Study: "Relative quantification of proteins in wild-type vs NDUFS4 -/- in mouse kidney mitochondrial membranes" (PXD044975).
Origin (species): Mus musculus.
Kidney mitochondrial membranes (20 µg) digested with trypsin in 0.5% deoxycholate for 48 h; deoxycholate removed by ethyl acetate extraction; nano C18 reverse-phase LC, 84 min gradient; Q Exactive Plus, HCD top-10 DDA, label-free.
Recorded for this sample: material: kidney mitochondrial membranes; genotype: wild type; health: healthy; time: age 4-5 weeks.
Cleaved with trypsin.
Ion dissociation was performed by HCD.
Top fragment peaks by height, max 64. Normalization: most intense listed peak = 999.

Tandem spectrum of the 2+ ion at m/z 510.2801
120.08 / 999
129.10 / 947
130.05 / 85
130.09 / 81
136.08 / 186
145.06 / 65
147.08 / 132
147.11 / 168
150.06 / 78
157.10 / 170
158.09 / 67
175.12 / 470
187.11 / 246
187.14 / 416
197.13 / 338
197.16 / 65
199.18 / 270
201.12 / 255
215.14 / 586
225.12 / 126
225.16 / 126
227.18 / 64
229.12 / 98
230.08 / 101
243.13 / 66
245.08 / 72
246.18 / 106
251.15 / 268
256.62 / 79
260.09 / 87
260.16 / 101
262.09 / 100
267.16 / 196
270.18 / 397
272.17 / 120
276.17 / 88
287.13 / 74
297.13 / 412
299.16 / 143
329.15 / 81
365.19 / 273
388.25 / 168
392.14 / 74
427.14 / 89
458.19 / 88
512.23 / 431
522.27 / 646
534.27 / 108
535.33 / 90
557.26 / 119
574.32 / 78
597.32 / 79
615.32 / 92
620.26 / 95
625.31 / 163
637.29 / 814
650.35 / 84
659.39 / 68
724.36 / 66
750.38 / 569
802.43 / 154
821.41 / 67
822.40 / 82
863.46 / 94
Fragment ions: y1+ +R 175.12, y4+ +AFE 522.27, y5+ +N[Deamidated] 637.29, y6+ +L 750.38, y7+ +I 863.46, b2+ +GV 157.10, b3+ +I 270.18, y1-NH3+ 158.09, y2-NH3+ 287.13, y5-NH3+ 620.26, a2+ 129.10, int IL-CO 199.18, int LN[Deamidated]-CO 201.12, int IL 227.18, int LN[Deamidated] 229.12, immonium F 120.08
ID: GVILN[Deamidated]AFER (confidence 0.99)
PTMs: deamidation on N5
Calculated mass: 1018.5447 Da
Precursor error: +0.9 ppm
Share of listed intensity explained: 46%
Bonds covered: 5 of 8
Organism: Mus musculus